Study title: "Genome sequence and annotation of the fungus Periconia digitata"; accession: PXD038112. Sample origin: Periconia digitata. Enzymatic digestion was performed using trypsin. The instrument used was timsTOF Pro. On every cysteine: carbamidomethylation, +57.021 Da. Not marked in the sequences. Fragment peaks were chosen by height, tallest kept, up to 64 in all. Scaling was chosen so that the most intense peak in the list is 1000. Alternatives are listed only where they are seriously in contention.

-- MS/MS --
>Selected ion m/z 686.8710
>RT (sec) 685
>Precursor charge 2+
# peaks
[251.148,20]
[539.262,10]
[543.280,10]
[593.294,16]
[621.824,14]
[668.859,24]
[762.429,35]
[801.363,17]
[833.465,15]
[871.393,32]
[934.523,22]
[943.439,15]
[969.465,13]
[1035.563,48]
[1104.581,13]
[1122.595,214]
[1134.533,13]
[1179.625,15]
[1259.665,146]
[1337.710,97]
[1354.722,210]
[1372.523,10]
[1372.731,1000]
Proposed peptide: LHSTTATSVTGGLK [good]
Intensity explained: 77%
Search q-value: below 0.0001
Protein: AMP-dependent synthetase/ligase domain-containing protein (PDIGIT_LOCUS3020, A0A9W4XFN7)
Location: 389-402
Protein's organism: Periconia digitata
Order not shown by the fragments: T7-K14
Assignments: y8 = 762.429, y9 = 833.465, y10 = 934.523, y11 = 1035.563, y12 = 1122.595, y13 = 1259.665, b2 = 251.148, y12-H2O = 1104.581, y13-NH3(2+) = 621.824, b6-H2O = 593.294, parent = 1372.731